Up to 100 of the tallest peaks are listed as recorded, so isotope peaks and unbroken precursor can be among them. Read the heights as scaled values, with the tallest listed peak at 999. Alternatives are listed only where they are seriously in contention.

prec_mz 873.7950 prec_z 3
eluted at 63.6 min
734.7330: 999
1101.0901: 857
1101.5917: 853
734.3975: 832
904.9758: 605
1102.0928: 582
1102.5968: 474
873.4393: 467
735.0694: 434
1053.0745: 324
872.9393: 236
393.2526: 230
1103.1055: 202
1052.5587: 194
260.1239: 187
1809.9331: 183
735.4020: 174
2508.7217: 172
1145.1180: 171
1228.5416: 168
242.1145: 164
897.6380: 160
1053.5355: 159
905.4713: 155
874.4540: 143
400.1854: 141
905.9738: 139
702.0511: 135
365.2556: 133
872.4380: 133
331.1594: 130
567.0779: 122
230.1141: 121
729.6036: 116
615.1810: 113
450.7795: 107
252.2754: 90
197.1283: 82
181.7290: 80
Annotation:
mz,ion
230.1141,int(SAA)
242.1145,b3-H2O
260.1239,b3
331.1594,b4
400.1854,b5-H2O
904.9758,y16++
905.4713,y16++ isotope
905.9738,y16++ 2nd isotope
1052.5587,y19++
1101.0901,y20++
1101.5917,y20++ isotope
1102.0928,y20++ 2nd isotope
1102.5968,y20++ 3rd isotope
Leading candidate: TSAASPPVVPSAEQPRPIVEEELSK selected as M+1 0.60
Observed mass: 2618.363 Da (M+1 peak)

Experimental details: The sample under study is from Mus musculus. The sample: material: brain tryptic digest; dose: 100 ng peptide injected. Peptides were generated by digestion with trypsin. MS2 spectra: HCD, acquired on Q Exactive.